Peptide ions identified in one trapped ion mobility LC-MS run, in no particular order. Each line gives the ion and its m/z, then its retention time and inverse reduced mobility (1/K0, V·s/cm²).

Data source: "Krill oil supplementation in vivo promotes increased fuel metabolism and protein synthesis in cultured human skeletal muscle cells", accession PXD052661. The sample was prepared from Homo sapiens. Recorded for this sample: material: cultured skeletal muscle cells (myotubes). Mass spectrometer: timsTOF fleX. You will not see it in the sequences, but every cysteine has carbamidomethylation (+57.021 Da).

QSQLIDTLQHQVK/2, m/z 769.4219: 23.2 min, 1/K0 0.975
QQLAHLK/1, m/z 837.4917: 7.5 min, 1/K0 1.216
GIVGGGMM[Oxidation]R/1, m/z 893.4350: 20.4 min, 1/K0 1.250
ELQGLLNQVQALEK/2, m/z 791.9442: 41.2 min, 1/K0 0.972
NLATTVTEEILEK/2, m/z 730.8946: 40.6 min, 1/K0 0.923
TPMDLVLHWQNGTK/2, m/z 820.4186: 35.7 min, 1/K0 0.993
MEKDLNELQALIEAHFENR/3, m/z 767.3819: 44.0 min, 1/K0 0.927
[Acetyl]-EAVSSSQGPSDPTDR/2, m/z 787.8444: 12.6 min, 1/K0 0.942
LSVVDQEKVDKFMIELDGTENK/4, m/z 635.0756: 37.3 min, 1/K0 0.859
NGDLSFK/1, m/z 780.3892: 12.9 min, 1/K0 1.162
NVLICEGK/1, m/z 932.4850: 13.7 min, 1/K0 1.262
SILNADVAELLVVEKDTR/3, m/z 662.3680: 44.7 min, 1/K0 0.856
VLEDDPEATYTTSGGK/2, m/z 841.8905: 17.4 min, 1/K0 0.974
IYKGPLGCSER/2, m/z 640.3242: 11.6 min, 1/K0 0.876
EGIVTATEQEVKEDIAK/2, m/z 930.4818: 29.8 min, 1/K0 1.087
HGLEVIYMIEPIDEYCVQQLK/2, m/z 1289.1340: 48.6 min, 1/K0 1.209
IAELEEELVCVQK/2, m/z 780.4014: 31.8 min, 1/K0 0.949
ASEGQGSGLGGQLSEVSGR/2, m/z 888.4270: 20.6 min, 1/K0 0.983
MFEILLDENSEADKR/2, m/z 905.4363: 33.2 min, 1/K0 1.053
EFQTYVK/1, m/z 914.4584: 14.9 min, 1/K0 1.262
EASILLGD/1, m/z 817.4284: 31.0 min, 1/K0 1.189
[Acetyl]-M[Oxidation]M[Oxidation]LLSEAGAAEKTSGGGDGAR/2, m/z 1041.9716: 31.2 min, 1/K0 1.078
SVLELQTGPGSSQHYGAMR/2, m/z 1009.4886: 22.6 min, 1/K0 1.079
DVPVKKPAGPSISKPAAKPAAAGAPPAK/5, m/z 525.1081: 13.5 min, 1/K0 0.858
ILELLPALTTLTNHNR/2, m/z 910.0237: 47.7 min, 1/K0 1.101
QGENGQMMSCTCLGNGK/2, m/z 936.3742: 16.0 min, 1/K0 0.990